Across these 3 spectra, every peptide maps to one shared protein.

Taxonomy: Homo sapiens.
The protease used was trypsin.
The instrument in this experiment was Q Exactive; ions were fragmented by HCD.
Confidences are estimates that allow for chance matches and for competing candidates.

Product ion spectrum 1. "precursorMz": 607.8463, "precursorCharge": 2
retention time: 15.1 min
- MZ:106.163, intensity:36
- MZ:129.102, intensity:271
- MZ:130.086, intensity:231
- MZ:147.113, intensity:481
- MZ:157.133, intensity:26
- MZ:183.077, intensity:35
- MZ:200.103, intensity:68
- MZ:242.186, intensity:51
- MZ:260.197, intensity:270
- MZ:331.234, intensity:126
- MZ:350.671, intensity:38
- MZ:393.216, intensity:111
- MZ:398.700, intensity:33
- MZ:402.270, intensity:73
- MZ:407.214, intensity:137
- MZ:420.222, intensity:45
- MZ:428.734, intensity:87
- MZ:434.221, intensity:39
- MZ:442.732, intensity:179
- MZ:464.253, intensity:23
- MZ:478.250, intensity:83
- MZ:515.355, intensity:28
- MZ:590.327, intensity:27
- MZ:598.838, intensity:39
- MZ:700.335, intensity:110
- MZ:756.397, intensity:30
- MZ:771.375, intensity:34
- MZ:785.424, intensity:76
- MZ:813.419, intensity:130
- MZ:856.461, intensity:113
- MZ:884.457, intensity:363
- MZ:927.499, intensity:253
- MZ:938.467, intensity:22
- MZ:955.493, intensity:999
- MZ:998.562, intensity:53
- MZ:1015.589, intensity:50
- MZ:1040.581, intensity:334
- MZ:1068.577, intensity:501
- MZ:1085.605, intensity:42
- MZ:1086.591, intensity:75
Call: AQSREQLAALK
Conf.: 99%
Peaks accounted for:
147.113  y1
260.197  y2
331.234  y3
402.270  y4
515.355  y5
1015.589  y9
200.103  b2
700.335  b6
350.671  b6^2+
813.419  b7
407.214  b7^2+
884.457  b8
442.732  b8^2+
955.493  b9
478.250  b9^2+
1068.577  b10
129.102  y1-H2O
130.086  y1-NH3
242.186  y2-H2O
998.562  y9-NH3
183.077  b2-NH3
398.700  b7-NH3^2+
434.221  b8-NH3^2+
938.467  b9-NH3
785.424  a7
856.461  a8
927.499  a9
1040.581  a10
598.838  p-H2O^2+

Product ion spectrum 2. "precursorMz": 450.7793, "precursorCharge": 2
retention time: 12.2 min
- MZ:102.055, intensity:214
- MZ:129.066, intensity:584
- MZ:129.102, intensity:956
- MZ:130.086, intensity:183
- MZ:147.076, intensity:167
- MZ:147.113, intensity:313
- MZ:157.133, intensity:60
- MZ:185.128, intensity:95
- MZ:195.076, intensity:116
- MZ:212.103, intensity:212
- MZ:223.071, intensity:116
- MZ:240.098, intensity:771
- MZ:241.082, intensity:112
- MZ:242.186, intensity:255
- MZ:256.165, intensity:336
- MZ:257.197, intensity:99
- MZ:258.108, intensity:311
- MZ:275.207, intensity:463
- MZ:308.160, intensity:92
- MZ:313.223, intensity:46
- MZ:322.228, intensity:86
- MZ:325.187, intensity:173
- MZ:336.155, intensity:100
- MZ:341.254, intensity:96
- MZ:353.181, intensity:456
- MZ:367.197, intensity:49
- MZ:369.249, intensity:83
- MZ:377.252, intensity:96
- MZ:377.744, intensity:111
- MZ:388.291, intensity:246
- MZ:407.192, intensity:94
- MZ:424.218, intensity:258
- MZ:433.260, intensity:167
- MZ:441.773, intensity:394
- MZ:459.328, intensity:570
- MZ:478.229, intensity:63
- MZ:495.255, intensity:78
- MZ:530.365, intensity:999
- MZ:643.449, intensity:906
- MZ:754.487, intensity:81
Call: EQLAALKK
Conf.: 99%
Peaks accounted for:
147.113  y1
275.207  y2
388.291  y3
459.328  y4
530.365  y5
643.449  y6
322.228  y6^2+
258.108  b2
129.102  y1-H2O
130.086  y1-NH3
257.197  y2-H2O
754.487  y7-NH3
377.744  y7-NH3^2+
240.098  b2-H2O
241.082  b2-NH3
353.181  b3-H2O
424.218  b4-H2O
495.255  b5-H2O
102.055  a1
441.773  p-H2O^2+
157.133  LA-CO internal
185.128  LA internal
242.186  LK internal
256.165  LAA internal
313.223  ALK internal
369.249  LAAL internal

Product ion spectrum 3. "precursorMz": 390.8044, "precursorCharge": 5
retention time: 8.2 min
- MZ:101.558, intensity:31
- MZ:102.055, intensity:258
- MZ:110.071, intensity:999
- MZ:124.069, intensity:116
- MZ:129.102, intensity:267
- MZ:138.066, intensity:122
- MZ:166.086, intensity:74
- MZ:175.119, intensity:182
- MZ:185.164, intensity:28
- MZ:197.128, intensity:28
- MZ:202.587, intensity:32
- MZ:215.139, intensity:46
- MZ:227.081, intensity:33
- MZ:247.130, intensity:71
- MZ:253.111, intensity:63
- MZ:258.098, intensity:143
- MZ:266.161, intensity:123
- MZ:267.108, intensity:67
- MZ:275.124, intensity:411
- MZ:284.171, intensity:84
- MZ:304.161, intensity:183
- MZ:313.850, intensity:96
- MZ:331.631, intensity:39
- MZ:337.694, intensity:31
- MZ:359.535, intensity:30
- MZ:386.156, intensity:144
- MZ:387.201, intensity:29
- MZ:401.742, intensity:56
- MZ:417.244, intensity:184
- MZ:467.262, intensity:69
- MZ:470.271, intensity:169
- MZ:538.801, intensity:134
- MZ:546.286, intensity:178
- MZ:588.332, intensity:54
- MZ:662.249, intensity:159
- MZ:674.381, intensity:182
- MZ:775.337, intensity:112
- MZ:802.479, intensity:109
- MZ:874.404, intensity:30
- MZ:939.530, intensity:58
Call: HHEEEIVHHKKEIER
Conf.: 99%
Peaks accounted for:
175.119  y1
304.161  y2
417.244  y3
546.286  y4
674.381  y5
337.694  y5^2+
802.479  y6
401.742  y6^2+
939.530  y7
470.271  y7^2+
313.850  y7^3+
538.801  y8^2+
359.535  y8^3+
588.332  y9^2+
275.124  b2
138.066  b2^2+
202.587  b3^2+
267.108  b4^2+
662.249  b5
331.631  b5^2+
775.337  b6
874.404  b7
386.156  b3-H2O
247.130  a2
387.201  p-H2O^5+
266.161  HK internal
102.055  immonium E
110.071  immonium H

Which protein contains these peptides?
ATPase inhibitor, mitochondrial (ATP5IF1, Q9UII2).

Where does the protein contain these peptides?
AQSREQLAALK (61-71), EQLAALKK (65-72), HHEEEIVHHKKEIER (73-87).

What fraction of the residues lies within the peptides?
Covered residues: 27/106 (25%).